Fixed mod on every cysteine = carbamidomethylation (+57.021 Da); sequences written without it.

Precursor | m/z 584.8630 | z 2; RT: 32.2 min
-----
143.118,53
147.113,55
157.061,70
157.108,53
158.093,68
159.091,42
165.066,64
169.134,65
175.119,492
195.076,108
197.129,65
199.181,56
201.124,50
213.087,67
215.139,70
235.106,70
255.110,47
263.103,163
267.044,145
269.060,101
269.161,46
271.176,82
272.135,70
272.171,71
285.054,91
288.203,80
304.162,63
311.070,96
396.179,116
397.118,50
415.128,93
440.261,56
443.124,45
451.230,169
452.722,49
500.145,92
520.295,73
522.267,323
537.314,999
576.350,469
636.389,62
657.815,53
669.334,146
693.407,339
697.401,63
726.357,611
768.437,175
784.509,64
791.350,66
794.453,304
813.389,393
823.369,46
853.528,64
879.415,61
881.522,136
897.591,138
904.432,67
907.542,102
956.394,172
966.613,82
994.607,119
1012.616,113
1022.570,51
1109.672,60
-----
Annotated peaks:
ion	m/z
y1-H2O	157.108
y1-NH3	158.093
y1	175.119
b2-NH3	255.110
b5-H2O²⁺	269.161
y2-NH3	271.176
b2	272.135
y2	288.203
b5-H2O	537.314
precursor-NH3²⁺	576.350
b7	697.401
b8	768.437
y8	784.509
a9	853.528
b9	881.522
y9	897.591
a10	966.613
b10	994.607
y10	1012.616
Proposed peptide: RDIGLAAAILR 99%
Formula: C51H93N17O14 | Precursor error: +2.3 ppm | Intensity explained: 39% | Backbone bonds with an ion: 7 of 10 | Neutral mass: 1167.711 Da | Order not shown by the fragments: G4-A7
Probably mixed in: FDLTGVPPAPR, charge 2, m/z 585.32; its peaks: b2 263.103, y2 272.171, y4 440.261, y7 693.407, y8 794.453, y9 907.542, y10 1022.570

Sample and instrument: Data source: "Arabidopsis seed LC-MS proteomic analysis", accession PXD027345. Organism: Arabidopsis thaliana. The sample: strain: Columbia-0; material: germinating seeds; genotype: wild type; extract: total protein, chloroform/methanol precipitation, tryptic digest. Digested with trypsin. Mass spectrometer: Q Exactive HF. Fragmentation method: HCD.